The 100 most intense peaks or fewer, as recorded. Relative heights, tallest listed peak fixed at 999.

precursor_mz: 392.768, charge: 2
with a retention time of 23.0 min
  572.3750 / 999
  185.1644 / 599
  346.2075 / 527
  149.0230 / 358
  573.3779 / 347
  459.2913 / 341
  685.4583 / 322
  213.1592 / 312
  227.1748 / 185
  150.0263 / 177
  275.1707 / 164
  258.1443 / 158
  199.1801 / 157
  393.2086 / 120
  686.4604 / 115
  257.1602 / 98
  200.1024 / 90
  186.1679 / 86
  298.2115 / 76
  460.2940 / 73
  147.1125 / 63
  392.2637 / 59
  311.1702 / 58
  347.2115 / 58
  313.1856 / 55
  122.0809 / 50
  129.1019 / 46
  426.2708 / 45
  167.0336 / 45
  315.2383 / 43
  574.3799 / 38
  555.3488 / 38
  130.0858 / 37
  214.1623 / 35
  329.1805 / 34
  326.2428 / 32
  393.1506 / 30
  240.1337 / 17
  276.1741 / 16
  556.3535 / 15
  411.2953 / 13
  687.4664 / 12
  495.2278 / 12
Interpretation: VLLIAQK
Probability correct: 99%
Chemical formula: C37H69N9O9
Monoisotopic mass: 783.5218 Da
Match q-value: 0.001
From protein: PCI domain-containing protein (SS50377_13534, V6LPB3)
Taxon: Spironucleus salmonicida
Measured neutral mass: 783.521 Da
Assigned peaks: y1 +K = 147.1125; y2 +Q = 275.1707; y3 +A = 346.2075; y4 +I = 459.2913; y5 +L = 572.3750; y6 +L = 685.4583; b2 +VL = 213.1592; b3 +L = 326.2428; y1-H2O = 129.1019; y1-NH3 = 130.0858; y2-H2O = 257.1602; y2-NH3 = 258.1443; y3-NH3 = 329.1805; y5-NH3 = 555.3488; a2 = 185.1644; int LL-CO = 199.1801; int AQ = 200.1024; int LL = 227.1748; int LIA = 298.2115; int IAQ = 313.1856; int LLIA = 411.2953; int LIAQ = 426.2708; a2 isotope = 186.1679; b2 isotope = 214.1623; y2 isotope = 276.1741; y3 isotope = 347.2115; y4 isotope = 460.2940; y5-NH3 isotope = 556.3535; y5 isotope = 573.3779; y5 2nd isotope = 574.3799; y6 isotope = 686.4604; y6 2nd isotope = 687.4664

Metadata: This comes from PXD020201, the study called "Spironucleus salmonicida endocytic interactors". The sample was prepared from Spironucleus salmonicida. The sample: extract: native anti-HA co-immunoprecipitation eluate. The digest was prepared with trypsin. Instrument of acquisition: Orbitrap Fusion Lumos.